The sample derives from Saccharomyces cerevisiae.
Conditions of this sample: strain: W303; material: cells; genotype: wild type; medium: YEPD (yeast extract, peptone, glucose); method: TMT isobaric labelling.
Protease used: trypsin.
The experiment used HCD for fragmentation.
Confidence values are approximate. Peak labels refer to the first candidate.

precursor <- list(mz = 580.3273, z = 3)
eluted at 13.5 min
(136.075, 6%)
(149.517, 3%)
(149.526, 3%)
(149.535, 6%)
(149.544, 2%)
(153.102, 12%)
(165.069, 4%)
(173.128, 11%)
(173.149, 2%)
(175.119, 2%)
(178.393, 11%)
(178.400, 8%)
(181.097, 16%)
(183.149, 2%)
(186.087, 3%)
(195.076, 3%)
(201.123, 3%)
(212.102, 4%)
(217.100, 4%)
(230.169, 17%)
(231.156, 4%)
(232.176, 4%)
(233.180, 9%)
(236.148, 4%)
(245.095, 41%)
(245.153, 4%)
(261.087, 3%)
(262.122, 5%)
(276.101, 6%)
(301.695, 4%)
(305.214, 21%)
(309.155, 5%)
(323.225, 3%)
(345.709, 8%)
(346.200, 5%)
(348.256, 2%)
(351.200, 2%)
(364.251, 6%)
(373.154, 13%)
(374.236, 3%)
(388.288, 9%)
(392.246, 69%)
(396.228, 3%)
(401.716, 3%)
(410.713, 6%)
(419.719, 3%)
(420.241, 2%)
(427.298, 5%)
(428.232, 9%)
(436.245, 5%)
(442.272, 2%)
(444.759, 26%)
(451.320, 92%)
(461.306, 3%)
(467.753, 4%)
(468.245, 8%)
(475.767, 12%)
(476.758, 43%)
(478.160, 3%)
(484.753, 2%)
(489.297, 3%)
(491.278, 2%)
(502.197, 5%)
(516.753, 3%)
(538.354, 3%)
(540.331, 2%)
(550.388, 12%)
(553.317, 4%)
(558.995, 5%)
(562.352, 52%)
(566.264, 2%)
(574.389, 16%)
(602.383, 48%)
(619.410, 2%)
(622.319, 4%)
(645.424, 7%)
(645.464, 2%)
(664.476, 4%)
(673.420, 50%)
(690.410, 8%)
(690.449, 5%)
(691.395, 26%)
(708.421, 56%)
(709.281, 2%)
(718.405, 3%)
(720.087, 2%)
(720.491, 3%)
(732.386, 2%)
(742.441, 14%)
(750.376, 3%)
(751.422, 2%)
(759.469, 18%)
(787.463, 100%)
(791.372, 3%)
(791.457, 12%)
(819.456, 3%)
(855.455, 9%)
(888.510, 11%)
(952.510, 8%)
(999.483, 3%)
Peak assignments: 186.087 = internal AN, 212.102 = internal NP, 217.100 = internal PM[Oxidation]-28, 245.095 = internal PM[Oxidation], 276.101 = internal M[Oxidation]Q, 305.214 = cleaved tag, 345.709 = y_3-18^2, 346.200 = y_3-17^2, 364.251 = a_1, 373.154 = internal PM[Oxidation]Q, 392.246 = b_1, 419.719 = y_4-17^2, 428.232 = y_4^2, 444.759 = y_5-64^2, 451.320 = y_1, 461.306 = a_2, 467.753 = y_5-18^2, 468.245 = y_5-17^2, 476.758 = y_5^2, 489.297 = b_2, 502.197 = internal PM[Oxidation]QE, 558.995 = p-64^3, 562.352 = y_2-18, 574.389 = a_3, 602.383 = b_3, 645.424 = a_4, 673.420 = b_4, 690.410 = y_3-18, 691.395 = y_3-17, 708.421 = y_3, 759.469 = a_5, 787.463 = b_5, 791.457 = y_4-64, 855.455 = y_4, 888.510 = y_5-64, 952.510 = y_5
Candidates, best first: {"[TMTpro]-SPLANPM[Oxidation]QEK[TMTpro]": 0.99}
Mods: a TMTpro tag on the N-terminus, oxidation on M7 and a TMTpro tag on K10
Formula: C63[13C]14H129N15[15N]4O23S
Monoisotopic mass: 1737.9581 Da
Intensity explained: 72%
Protein match: Protein transport protein SEC9 (SEC9, P40357)
Protein positions: 220-229
Organism: Saccharomyces cerevisiae
Residues the ladder does not order: Q8-E9